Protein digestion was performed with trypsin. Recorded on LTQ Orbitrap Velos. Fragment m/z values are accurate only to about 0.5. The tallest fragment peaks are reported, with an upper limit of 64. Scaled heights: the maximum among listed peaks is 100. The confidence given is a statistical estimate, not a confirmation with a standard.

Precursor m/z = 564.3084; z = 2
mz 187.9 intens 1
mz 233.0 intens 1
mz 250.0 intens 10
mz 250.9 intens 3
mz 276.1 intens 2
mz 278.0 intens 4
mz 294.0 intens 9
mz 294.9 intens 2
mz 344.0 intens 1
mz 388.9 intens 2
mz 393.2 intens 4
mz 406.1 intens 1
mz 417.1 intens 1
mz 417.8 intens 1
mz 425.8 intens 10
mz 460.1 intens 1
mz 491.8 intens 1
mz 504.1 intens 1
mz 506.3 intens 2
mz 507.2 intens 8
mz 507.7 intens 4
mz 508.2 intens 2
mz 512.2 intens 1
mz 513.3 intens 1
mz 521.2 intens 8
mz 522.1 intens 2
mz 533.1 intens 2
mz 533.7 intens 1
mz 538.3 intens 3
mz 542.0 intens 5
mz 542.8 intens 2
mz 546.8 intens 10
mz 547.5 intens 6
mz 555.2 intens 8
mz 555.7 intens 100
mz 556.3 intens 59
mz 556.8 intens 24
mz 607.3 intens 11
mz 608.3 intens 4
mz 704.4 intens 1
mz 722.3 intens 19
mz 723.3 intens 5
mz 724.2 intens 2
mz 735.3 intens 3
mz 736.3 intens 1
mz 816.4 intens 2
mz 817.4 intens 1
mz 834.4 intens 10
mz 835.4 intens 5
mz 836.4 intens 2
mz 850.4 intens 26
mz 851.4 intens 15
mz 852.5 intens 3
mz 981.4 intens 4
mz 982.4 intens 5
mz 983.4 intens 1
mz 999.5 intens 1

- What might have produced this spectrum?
    NYKDTIVFK (prob. 99%)

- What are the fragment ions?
  294.0 = y(2); 393.2 = y(3); 607.3 = y(5); 722.3 = y(6); 850.4 = y(7); 425.8 = y(7)²⁺; 507.2 = y(8)²⁺; 278.0 = b(2); 521.2 = b(4); 735.3 = b(6); 834.4 = b(7); 981.4 = b(8); 250.0 = a(2); 555.7 = precursor-H2O²⁺; 556.3 = precursor-NH3²⁺; 522.1 = b(4) isotope; 608.3 = y(5) isotope; 723.3 = y(6) isotope; 736.3 = b(6) isotope; 835.4 = b(7) isotope; 851.4 = y(7) isotope

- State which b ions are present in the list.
  b2, b4, b6, b7 and b8.

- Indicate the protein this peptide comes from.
  C4b-binding protein alpha chain (C4BPA, P04003), residues 258 to 266.

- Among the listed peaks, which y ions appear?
  y2, y3, y5, y6, y7 and y8.

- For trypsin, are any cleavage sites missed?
  The missed-cleavage count is 1, with no cut after K3.